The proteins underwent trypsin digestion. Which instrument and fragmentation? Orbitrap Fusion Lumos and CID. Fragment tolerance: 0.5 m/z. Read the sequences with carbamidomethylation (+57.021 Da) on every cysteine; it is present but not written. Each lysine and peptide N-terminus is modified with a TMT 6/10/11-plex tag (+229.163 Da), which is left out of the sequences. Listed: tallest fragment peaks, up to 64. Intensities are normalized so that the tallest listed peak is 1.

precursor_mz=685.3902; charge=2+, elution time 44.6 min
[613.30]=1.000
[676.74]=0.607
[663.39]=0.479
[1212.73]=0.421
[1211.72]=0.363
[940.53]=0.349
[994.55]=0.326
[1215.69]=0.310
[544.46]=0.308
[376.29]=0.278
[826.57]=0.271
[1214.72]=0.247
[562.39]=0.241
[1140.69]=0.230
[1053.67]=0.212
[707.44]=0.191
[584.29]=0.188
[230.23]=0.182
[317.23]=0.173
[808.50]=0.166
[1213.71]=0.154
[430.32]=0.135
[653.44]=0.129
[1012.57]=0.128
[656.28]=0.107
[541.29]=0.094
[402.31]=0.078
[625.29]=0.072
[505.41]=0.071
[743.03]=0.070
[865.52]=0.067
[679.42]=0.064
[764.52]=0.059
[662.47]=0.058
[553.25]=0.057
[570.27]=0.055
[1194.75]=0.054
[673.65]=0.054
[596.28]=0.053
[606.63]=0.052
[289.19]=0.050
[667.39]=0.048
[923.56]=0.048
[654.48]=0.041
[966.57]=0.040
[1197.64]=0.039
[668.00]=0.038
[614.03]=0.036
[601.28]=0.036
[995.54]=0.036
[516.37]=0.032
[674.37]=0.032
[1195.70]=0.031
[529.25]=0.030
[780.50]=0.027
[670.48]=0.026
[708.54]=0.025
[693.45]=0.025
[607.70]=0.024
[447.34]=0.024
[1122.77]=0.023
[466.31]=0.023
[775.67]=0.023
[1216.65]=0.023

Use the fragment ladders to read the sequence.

With m/z 685.3902 and charge 2+, the precursor has a neutral mass of 1368.766 Da.

The y series goes from the C-terminus, and its starting value is water plus a proton (19.018):
y1 376.29: +357.27 = K(+229.16)
y2 505.41: +129.12 = E
y3 562.39: +56.98 = G
y4 663.39: +101.00 = T
y5 826.57: +163.18 = Y
y6 940.53: +113.96 = N
y7 1053.67: +113.14 = L/I
The gap from the last y ion to the whole peptide (MH+) is 316.10, which corresponds to S with the terminal +229.16

b-ion series, N-terminus onward, starting at 1.007 (a proton):
b1 317.23: +316.22 = S with the terminal +229.16
b2 430.32: +113.09 = L/I
b3 544.46: +114.14 = N
b4 707.44: +162.98 = Y
b5 808.50: +101.06 = T
b6 865.52: +57.02 = G
b7 994.55: +129.03 = E
Gap between the last b ion and the whole peptide (MH+, less water): 357.21 = K(+229.16)

SLNYTGEK is the matched peptide, and its calculated mass is 1368.765 Da. The mass differences alone cannot distinguish L from I.

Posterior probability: 0.99
Peak identities:
a1: 289.19
b1: 317.23
y1: 376.29
a2: 402.31
b2: 430.32
y2: 505.41
a3: 516.37
b3: 544.46
y3: 562.39
y4: 663.39
prec-H2O 2+: 676.74
a4: 679.42
b4: 707.44
b4 isotope: 708.54
a5: 780.50
b5: 808.50
y5: 826.57
b6: 865.52
y6-NH3: 923.56
y6: 940.53
a7: 966.57
b7: 994.55
b7 isotope: 995.54
y7: 1053.67